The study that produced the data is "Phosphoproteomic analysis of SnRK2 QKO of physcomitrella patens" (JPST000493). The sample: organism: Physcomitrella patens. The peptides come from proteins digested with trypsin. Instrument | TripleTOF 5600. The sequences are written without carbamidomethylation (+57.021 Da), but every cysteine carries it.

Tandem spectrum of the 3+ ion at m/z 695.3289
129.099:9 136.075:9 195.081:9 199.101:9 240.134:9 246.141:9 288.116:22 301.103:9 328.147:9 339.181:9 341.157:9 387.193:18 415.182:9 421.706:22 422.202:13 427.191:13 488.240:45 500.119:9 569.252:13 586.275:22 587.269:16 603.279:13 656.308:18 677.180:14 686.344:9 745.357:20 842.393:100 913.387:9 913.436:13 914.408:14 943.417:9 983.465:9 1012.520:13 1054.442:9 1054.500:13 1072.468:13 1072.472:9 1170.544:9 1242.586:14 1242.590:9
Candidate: EVSEAAPTESAVAPAADTPDR
Conf.: 90%
Alternatives: none
Monoisotopic mass: 2082.9706 Da; Precursor error: -2.7 ppm; Share of listed intensity explained: 57%; Cleavages seen: 9 of 20; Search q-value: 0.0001; Neutral mass: 2082.965 Da
Assignments:
* 240.13 = internal-AAP
* 387.19 = y3
* 415.18 = internal-PTES
* 421.71 = y8++
* 488.24 = y4
* 569.25 = b6-H2O
* 587.27 = b6
* 603.28 = y5
* 656.31 = y6-H2O
* 745.36 = y7
* 842.39 = y8
* 913.44 = y9
* 914.41 = b9
* 1012.52 = y10
* 1072.47 = b11
* 1242.59 = b13